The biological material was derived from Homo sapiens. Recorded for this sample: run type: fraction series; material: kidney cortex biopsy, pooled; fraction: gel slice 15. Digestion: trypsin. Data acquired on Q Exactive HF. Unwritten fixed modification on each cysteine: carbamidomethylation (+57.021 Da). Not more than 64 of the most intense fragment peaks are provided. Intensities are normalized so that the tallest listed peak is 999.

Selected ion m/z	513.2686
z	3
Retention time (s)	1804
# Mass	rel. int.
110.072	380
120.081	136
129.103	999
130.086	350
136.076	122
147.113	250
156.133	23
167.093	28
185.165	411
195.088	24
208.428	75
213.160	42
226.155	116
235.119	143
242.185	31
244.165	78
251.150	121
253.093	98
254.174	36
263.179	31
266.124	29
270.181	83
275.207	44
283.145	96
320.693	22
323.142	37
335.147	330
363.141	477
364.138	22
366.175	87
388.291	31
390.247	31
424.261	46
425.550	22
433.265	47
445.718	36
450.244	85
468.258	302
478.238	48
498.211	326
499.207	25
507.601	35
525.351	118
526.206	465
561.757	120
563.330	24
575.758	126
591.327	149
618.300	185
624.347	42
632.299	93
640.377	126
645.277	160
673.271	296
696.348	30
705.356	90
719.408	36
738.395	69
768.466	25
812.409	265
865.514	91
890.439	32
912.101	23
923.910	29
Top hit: (-17.03)-QGGHYFPKDHLKK
Confidence: 0.99
Alternatives: none close
Modified residues: cyclisation to pyroglutamate on the N-terminus
Mass error: +0.1 ppm
Matched intensity: 70%
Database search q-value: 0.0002
Observed mass: 1536.784 Da
Peaks accounted for:
147.113: y1
275.207: y2
388.291: y3
525.351: y4
263.179: y4 2+
640.377: y5
320.693: y5 2+
768.466: y6
865.514: y7
433.265: y7 2+
363.141: b4
526.206: b5
673.271: b6
575.758: b10 2+
632.299: b11 2+
696.348: b12 2+
129.103: y1-H2O
130.086: y1-NH3
424.261: y7-H2O 2+
335.147: a4
498.211: a5
645.277: a6
507.601: p-NH3 3+
167.093: int(GH-CO)
195.088: int(GH)
226.155: int(PK)
242.185: int(LK)
251.150: int(HL)
253.093: int(DH)
366.175: int(DHL)
478.238: int(PKDH)
591.327: int(PKDHL)
110.072: imm H
120.081: imm F
136.076: imm Y